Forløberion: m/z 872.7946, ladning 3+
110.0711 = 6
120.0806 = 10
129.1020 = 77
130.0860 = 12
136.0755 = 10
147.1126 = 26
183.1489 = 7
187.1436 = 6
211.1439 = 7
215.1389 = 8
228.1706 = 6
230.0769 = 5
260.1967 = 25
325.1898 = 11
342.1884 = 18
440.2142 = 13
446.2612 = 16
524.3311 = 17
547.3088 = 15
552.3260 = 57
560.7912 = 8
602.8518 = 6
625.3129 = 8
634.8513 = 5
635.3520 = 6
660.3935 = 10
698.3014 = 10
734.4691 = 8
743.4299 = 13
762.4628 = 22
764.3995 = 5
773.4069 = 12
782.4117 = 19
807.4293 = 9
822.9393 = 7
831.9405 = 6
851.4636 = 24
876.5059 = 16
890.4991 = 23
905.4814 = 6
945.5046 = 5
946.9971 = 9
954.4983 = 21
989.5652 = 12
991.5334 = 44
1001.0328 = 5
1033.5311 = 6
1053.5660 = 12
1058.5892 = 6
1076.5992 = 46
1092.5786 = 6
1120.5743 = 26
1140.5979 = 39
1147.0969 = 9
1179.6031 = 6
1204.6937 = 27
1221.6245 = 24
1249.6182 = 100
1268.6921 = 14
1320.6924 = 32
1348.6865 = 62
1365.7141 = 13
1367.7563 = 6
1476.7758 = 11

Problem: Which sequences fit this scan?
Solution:
  GQRPIPINDEEVKSVFM[+15.9949]LTGEIK - 99%

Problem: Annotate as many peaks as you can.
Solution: 120.0806 Imm-F; 129.1020 y1-H2O; 130.0860 y1-NH3; 147.1126 y1; 183.1489 int PI-CO; 187.1436 int LT-CO; 211.1439 int PI; 215.1389 int LT; 228.1706 int VK; 230.0769 int ND; 260.1967 y2; 325.1898 b6(2+); 342.1884 b3; 440.2142 int PIND; 446.2612 y4; 524.3311 a5; 547.3088 y5; 552.3260 b5; 560.7912 b10(2+); 602.8518 y11-CH4SO(2+); 625.3129 b11(2+); 634.8513 y11(2+); 635.3520 y11(2+)+i; 660.3935 y6; 698.3014 int PINDEE; 734.4691 a7; 743.4299 y7-CH4SO; 762.4628 b7; 773.4069 b14-H2O(2+); 782.4117 b14(2+); 807.4293 y7; 822.9393 b15-H2O(2+); 831.9405 b15(2+); 851.4636 parent-CH4SO(3+); 876.5059 b8; 890.4991 y8-CH4SO; 905.4814 b16(2+); 954.4983 y8; 989.5652 y9-CH4SO; 991.5334 b9; 1053.5660 y9; 1076.5992 y10-CH4SO; 1092.5786 a10; 1120.5743 b10; 1140.5979 y10; 1204.6937 y11-CH4SO; 1221.6245 a11; 1249.6182 b11; 1268.6921 y11; 1320.6924 a12; 1348.6865 b12; 1367.7563 y12; 1476.7758 b13

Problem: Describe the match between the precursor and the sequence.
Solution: The m/z calculates to 872.7949, so the error is -0.4 ppm.

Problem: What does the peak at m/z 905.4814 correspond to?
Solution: Identity of m/z 905.4814: b16(2+) - the first 16 residues (GQRPIPINDEEVKSVF), charge 2+.

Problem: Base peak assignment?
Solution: The ion at m/z 1249.6182 is b11, corresponding to the first 11 residues (GQRPIPINDEE), charge 1+.

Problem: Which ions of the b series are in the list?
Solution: b3, b5, b6, b7, b8, b9, b10, b11, b12, b13, b14, b15 and b16.